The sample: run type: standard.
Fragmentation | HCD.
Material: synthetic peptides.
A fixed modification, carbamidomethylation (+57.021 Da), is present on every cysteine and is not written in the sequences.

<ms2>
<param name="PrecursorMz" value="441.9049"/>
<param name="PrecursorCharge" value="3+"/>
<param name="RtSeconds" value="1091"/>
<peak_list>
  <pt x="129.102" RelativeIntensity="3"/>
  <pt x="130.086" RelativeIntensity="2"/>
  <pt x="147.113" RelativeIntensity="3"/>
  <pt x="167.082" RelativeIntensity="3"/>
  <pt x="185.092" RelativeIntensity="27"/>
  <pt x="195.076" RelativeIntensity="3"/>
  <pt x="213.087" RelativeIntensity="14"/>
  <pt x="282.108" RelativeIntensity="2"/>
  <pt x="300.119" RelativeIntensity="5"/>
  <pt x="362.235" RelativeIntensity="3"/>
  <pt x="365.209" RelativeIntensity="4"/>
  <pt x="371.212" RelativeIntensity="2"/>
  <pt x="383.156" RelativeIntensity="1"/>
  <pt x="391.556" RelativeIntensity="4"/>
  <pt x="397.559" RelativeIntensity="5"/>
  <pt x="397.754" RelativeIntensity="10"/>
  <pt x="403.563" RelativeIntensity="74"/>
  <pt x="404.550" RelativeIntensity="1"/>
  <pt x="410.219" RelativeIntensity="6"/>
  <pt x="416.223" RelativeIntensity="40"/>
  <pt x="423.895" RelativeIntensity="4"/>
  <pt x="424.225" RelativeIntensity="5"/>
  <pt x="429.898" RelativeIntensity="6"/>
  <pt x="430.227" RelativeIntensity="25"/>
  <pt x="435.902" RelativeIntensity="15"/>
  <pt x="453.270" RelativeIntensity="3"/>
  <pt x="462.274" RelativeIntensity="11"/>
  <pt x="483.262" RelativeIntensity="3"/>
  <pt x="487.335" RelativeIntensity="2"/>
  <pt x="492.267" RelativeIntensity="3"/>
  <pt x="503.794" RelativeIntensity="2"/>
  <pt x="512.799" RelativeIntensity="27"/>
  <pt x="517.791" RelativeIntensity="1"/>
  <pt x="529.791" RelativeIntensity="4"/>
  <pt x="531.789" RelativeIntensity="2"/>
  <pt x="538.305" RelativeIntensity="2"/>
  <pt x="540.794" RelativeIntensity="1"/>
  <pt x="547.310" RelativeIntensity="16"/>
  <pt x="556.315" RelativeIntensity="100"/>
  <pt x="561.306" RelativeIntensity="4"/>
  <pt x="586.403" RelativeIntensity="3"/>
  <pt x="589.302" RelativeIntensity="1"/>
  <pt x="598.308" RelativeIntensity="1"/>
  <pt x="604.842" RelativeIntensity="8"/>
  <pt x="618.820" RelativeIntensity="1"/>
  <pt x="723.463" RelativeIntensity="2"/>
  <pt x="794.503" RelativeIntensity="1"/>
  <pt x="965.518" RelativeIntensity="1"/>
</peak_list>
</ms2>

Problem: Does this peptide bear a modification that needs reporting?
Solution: Nope.

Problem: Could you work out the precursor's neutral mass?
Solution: By the relation M = (m/z − 1.00728) × 3, M is 1322.693 Da.

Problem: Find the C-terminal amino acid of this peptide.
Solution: Lysine, symbol K.

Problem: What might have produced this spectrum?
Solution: DPSTEAHVRALK
Confidence in the match: very high
Lower-ranked matches: none

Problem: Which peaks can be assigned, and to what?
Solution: y1-H2O at 129.102, y1-NH3 at 130.086, y1 at 147.113, a2 at 185.092, b2-H2O at 195.076, b2 at 213.087, b3-H2O at 282.108, b3 at 300.119, y6(2+) at 362.235, y10(3+) at 371.212, b4-H2O at 383.156, y7(2+) at 397.754, y11(3+) at 403.563, p-H2O(3+) at 435.902, y8-H2O(2+) at 453.270, y8(2+) at 462.274, y4 at 487.335, y9-H2O(2+) at 503.794, y9(2+) at 512.799, y10-H2O(2+) at 547.310, y10(2+) at 556.315, y5 at 586.403, b11(2+) at 589.302, y11(2+) at 604.842, y6 at 723.463, y7 at 794.503